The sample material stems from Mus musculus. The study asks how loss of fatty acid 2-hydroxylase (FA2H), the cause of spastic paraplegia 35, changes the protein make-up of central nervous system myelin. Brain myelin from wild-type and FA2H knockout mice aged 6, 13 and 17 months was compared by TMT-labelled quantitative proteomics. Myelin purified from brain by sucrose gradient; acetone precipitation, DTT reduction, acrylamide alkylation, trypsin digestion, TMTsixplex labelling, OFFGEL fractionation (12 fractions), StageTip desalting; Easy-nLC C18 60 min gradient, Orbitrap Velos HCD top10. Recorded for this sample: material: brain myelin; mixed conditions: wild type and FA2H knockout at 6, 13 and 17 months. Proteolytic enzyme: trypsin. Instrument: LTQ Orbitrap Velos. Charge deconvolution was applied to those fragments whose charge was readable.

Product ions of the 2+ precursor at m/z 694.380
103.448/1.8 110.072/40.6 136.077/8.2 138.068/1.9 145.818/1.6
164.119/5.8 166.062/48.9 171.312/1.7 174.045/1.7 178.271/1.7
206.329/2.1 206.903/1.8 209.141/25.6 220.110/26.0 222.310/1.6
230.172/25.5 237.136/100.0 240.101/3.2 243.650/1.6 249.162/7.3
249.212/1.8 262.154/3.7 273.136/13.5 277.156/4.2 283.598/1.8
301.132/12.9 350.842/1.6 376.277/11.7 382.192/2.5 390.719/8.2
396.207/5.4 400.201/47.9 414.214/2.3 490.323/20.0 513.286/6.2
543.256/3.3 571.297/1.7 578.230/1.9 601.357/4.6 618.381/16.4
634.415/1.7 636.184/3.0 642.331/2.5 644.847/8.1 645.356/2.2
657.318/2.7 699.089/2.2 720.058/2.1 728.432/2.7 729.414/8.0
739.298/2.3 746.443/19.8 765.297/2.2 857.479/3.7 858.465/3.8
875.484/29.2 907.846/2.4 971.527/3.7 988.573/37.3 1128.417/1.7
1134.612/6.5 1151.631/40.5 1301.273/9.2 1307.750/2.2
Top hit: VHYLEQQNK[+229.1629], firm
Modifications: a TMT 6/10/11-plex tag on K9; Molecular formula: C59[13C]4H99N16[15N]O18; Backbone bonds with an ion: 8 of 8; From protein: Neurofilament medium polypeptide (Nefm, P08553); Position in protein: 117-125
Annotation: 110.072 -> Imm-H, 136.077 -> Imm-Y, 209.141 -> a2, 230.172 -> whole tag, 237.136 -> b2, 249.162 -> int YL-CO, 273.136 -> int HY-CO, 277.156 -> int YL, 301.132 -> int HY, 376.277 -> y1, 382.192 -> b3-H2O, 400.201 -> b3, 414.214 -> int HYL, 490.323 -> y2, 513.286 -> b4, 543.256 -> int HYLE, 601.357 -> y3-NH3, 618.381 -> y3, 642.331 -> b5, 644.847 -> y8++, 728.432 -> y4-H2O, 729.414 -> y4-NH3, 746.443 -> y4, 857.479 -> y5-H2O, 858.465 -> y5-NH3, 875.484 -> y5, 988.573 -> y6, 1134.612 -> y7-NH3, 1151.631 -> y7